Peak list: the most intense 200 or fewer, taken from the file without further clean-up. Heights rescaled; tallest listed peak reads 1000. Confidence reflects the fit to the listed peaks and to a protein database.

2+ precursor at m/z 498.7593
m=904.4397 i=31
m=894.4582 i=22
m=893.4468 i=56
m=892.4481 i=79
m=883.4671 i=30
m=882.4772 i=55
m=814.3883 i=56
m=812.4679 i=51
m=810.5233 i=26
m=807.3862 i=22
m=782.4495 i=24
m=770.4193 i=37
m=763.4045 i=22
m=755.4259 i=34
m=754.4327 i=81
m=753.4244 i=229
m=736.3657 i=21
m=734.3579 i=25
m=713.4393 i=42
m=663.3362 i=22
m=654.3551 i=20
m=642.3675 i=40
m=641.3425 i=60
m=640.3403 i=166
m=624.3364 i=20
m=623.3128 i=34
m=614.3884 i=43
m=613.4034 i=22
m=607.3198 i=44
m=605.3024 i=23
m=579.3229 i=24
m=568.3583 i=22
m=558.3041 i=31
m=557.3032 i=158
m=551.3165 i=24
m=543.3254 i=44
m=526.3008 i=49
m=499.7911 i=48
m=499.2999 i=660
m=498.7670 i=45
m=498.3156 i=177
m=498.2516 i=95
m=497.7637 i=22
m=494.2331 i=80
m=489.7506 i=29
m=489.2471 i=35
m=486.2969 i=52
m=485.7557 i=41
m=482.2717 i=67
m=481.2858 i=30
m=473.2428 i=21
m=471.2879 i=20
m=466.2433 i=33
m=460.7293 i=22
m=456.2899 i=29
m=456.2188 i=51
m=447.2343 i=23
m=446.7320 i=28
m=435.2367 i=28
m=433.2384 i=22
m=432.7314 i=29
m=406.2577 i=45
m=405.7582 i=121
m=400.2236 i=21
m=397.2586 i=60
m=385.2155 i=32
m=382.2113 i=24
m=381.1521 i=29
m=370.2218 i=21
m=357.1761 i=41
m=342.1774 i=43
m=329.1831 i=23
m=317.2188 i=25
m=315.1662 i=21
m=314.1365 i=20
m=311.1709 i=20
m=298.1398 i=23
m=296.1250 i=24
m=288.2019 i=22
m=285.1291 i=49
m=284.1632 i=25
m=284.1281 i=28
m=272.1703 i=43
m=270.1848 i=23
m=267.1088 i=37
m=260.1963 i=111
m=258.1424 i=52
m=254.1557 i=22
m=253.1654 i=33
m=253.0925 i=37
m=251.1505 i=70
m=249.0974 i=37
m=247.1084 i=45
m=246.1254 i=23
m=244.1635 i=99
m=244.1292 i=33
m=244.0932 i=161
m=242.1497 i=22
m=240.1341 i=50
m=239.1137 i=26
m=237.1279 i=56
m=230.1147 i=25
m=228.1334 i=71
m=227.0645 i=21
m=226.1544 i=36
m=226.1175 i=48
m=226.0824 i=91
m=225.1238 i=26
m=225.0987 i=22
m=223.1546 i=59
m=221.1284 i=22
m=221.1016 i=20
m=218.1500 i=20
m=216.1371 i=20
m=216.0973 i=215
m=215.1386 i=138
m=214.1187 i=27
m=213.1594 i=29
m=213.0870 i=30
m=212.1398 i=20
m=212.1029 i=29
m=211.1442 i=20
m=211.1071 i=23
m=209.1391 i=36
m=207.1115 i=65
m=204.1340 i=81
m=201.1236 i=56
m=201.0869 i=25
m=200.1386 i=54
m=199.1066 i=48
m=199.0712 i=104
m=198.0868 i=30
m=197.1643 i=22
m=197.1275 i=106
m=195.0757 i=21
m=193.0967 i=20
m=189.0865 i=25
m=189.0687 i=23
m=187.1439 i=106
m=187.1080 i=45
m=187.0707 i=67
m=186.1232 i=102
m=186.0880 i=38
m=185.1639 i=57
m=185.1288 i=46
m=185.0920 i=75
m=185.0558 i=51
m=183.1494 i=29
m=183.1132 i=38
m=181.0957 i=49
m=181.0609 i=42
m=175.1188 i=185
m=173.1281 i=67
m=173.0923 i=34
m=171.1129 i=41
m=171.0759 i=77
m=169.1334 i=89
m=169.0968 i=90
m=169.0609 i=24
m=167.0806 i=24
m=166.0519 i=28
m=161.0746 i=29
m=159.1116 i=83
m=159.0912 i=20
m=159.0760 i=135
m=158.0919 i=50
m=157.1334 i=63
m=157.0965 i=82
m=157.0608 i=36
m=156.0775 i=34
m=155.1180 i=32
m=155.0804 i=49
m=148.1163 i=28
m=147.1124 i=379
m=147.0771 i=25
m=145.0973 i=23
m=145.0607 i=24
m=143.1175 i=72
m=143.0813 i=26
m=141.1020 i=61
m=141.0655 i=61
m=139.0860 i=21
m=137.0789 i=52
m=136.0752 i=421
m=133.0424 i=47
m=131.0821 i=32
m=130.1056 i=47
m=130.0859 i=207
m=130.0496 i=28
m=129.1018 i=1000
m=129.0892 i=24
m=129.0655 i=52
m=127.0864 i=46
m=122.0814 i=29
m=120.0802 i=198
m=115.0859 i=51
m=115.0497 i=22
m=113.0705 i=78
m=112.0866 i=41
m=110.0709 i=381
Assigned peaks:
110.0709 → H immonium
129.1018 → y1-H2O
130.0859 → y1-NH3
130.1056 → y1-H2O isotope
147.1124 → y1
148.1163 → y1 isotope
216.0973 → a2
226.0824 → b2-H2O
227.0645 → b2-NH3
244.0932 → b2
260.1963 → y2
329.1831 → a3
357.1761 → b3
381.1521 → int(NEH)
397.2586 → y3
432.7314 → y7-H2O++
494.2331 → int(LNEH)
526.3008 → y4
623.3128 → y5-NH3
640.3403 → y5
641.3425 → y5 isotope
753.4244 → y6
754.4327 → y6 isotope
Putative peptide: NELNEHLK (near certain, 99%)
Modified residues: none
Molecular formula: C42H69N13O15
Theoretical neutral mass: 995.5036 Da
Precursor mass error: +0.4 ppm
Explained intensity: 28%
Backbone bonds with an ion: 6 of 7
Precursor neutral mass: 995.504 Da
Peptide ends: one end was not made by the enzyme
Residues the ladder does not order: N1-E2

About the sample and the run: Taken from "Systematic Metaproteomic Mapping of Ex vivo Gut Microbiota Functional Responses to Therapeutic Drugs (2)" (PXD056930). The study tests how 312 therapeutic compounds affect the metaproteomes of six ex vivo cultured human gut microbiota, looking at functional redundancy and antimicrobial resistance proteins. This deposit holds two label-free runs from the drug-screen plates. Experimental condition: organism: human gut metagenome; material: feces (ex vivo cultured gut microbiota). Protease: trypsin. Acquisition details: instrument Orbitrap Exploris 480, fragmentation HCD.